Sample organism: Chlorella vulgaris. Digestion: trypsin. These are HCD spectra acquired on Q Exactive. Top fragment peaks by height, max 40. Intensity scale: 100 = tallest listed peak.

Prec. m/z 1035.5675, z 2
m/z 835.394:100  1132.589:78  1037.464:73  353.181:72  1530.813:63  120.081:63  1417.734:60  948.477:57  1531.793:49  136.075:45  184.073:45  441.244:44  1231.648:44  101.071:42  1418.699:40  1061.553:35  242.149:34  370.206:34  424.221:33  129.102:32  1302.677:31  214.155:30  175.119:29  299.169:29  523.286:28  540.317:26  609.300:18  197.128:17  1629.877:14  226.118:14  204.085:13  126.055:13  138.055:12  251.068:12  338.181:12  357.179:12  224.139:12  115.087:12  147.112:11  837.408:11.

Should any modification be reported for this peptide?
None.

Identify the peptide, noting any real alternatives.
QLQAVLDAVAIIPEAAEYR, near certain

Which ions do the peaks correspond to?
a1 (101.071), imm. Y (136.075), y1 (175.119), a2 (214.155), b2-H2O (224.139), b2 (242.149), int(QAV) (299.169), y2 (338.181), b3-NH3 (353.181), int(DAVA) (357.179), b3 (370.206), b4-NH3 (424.221), b4 (441.244), b5-NH3 (523.286), b5 (540.317), y5 (609.300), y7 (835.394), y8 (948.477), y9 (1061.553), y10 (1132.589), y11 (1231.648), y13 (1417.734), y14 (1530.813), y15 (1629.877)

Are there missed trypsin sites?
The peptide contains none.

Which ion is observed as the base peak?
m/z 835.394 is assigned as y7, that is, the last 7 residues (PEAAEYR), charge 1+.

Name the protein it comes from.
Uncharacterized protein (D9Q98_009013, A0A9D4YTR0), residues 57 to 75.

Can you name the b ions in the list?
b2, b3, b4 and b5.